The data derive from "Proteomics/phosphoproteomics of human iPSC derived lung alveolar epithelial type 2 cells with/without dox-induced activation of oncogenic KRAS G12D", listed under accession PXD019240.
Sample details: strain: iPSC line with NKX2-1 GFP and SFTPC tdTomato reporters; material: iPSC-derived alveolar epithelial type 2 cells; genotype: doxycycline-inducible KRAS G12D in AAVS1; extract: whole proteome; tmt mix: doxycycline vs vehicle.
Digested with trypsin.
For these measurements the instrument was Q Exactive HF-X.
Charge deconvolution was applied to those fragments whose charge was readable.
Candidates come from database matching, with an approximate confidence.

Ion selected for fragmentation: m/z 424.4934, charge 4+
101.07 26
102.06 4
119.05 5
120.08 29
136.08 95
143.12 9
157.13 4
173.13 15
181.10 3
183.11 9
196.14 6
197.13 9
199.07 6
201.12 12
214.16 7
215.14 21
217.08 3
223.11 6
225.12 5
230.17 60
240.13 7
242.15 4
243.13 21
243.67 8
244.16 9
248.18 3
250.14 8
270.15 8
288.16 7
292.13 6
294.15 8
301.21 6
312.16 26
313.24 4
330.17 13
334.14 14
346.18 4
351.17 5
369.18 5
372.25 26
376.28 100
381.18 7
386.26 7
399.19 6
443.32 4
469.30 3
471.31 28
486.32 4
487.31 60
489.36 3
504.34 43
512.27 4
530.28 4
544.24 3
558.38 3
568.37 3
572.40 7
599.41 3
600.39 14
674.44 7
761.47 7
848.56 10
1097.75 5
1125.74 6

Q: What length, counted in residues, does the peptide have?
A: Length: 13 residues.

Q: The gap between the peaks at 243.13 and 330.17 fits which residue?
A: The peaks are 87.04 apart, matching serine (S) with residue mass 87.03.

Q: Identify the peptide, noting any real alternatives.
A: LESLSYQLSGLQK(tmt)
Assignment confidence: 99%
Lower-ranked matches: none found

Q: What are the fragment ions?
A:
101.07	imm(Q)
102.06	imm(E)
136.08	imm(Y)
173.13	SL-CO internal
183.11	SL-H2O internal
199.07	ES-H2O internal
201.12	SL internal
214.16	QL-CO internal
215.14	a2
217.08	ES internal
225.12	b2-H2O
230.17	whole tag
242.15	QL internal
243.13	b2
244.16	y2-NH3²⁺
270.15	SLS-H2O internal
288.16	SLS internal
292.13	YQ internal
312.16	b3-H2O
330.17	b3
376.28	y1
486.32	y2-H2O
487.31	y2-NH3
504.34	y2
512.27	b5-H2O
530.28	b5
599.41	y3-H2O
600.39	y3-NH3
674.44	y4
761.47	y5